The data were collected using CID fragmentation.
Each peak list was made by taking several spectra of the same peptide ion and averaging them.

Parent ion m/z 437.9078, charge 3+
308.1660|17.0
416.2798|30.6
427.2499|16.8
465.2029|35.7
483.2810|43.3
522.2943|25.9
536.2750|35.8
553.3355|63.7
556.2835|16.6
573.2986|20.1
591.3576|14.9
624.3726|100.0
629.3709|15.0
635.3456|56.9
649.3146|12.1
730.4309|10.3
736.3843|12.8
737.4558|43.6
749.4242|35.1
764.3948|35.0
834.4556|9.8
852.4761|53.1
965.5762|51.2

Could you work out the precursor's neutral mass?
Computed: 1310.702 Da. Method: (m/z − 1.00728) × 3.

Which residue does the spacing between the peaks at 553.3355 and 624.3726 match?
The gap is 71.0371, which matches alanine (A), residue mass 71.0371.

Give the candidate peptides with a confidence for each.
1. C[+57.0215]SVLDLAHVVAK [99%]

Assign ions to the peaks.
[(308.1660, "int(AHV)"), (416.2798, "y4+"), (483.2810, "y9++"), (553.3355, "y5+"), (624.3726, "y6+"), (737.4558, "y7+"), (852.4761, "y8+")]

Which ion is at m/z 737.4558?
Assignment for m/z 737.4558: y7+, i.e. the last 7 residues (LAHVVAK), charge 1+.